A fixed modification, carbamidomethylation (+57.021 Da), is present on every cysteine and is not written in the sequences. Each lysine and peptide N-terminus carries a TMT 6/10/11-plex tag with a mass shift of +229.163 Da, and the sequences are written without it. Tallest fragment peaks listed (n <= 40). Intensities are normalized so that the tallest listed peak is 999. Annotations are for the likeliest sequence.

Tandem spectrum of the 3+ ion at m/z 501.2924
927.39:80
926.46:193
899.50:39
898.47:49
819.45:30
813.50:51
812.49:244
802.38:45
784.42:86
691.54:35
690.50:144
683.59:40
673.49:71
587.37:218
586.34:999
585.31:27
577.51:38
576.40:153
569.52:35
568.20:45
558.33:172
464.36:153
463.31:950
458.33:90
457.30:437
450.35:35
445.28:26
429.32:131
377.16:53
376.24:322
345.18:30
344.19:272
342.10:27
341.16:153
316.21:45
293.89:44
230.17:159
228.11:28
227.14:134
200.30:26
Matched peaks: a1 = 316.21 | b1 = 344.19 | y1 = 376.24 | y1 13C = 377.16 | a2 = 429.32 | y2-H2O = 445.28 | b2 = 457.30 | b2 13C = 458.33 | y2 = 463.31 | y2 13C = 464.36 | a3 = 558.33 | y3 = 576.40 | y3 13C = 577.51 | b3 = 586.34 | b3 13C = 587.37 | y4 = 690.50 | y4 13C = 691.54 | a5 = 784.42 | b5 = 812.49 | b5 13C = 813.50 | y5 = 819.45 | b6 = 926.46 | b6 13C = 927.39
Shortlist:
1) NLEPENLSK | very strong, 99%
Modifications: only the fixed ones | Elemental formula: C60[13C]8H114N14[15N]2O21 | Calculated mass: 1500.8554 Da | Mass error: +0.0 ppm | Cleavages seen: 8 of 8 | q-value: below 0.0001 | Protein match: Microsomal triglyceride transfer protein large subunit (Mttp, O08601) | Protein's organism: Mus musculus

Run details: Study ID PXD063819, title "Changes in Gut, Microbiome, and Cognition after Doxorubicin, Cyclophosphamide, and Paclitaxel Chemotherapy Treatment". Sample origin: Mus musculus. Peptides were produced with trypsin as the protease. These spectra were measured on Orbitrap Eclipse. Fragment masses are of low resolution, good to about 0.5 m/z.